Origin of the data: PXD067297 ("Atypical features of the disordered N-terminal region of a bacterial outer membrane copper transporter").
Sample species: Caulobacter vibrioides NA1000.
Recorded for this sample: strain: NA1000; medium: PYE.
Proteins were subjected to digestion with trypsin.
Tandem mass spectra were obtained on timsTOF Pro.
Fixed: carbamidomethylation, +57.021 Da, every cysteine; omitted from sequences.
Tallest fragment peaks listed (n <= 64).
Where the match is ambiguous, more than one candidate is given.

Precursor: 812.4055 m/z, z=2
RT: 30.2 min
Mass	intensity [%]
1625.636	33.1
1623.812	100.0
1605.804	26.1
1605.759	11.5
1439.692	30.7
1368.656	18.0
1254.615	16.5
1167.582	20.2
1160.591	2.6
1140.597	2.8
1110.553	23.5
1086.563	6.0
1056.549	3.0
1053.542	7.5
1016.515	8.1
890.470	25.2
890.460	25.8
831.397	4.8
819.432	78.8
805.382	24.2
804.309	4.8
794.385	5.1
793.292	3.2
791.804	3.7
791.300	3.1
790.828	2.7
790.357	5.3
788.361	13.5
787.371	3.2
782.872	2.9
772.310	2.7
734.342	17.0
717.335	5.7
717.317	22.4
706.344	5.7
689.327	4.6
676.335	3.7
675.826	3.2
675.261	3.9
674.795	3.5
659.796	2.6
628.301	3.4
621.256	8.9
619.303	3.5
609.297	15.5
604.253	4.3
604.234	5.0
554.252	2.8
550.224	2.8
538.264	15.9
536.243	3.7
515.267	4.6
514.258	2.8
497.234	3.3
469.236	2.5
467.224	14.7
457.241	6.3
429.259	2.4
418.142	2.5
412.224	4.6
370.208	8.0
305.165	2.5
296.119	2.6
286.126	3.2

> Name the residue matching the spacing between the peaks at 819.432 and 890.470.
A residue mass of 71.037, that of alanine (A), matches the observed gap of 71.038.

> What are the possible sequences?
ALANSGGYAPIAAYER, confident

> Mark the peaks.
b4	370.208
b5	457.241
y3	467.224
b6-NH3	497.234
b6	514.258
y4	538.264
b7-NH3	554.252
y5	609.297
y12-NH3++	619.303
y13-H2O++	675.826
b8-NH3	717.317
b8	734.342
b9-H2O	787.371
b9-NH3	788.361
b9	805.382
y7	819.432
y8	890.470
y9	1053.542
b12	1086.563
y10	1110.553
y11	1167.582
y12	1254.615
y13	1368.656
y14	1439.692
prec	1623.812

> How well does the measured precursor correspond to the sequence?
The error is -5.4 ppm relative to the theoretical m/z of 812.4099.

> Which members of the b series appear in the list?
b4, b5, b6, b8, b9 and b12.

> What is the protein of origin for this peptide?
Stalk cross-band protein StpA (stpA, A0A0H3CCF8), residues 128 to 143.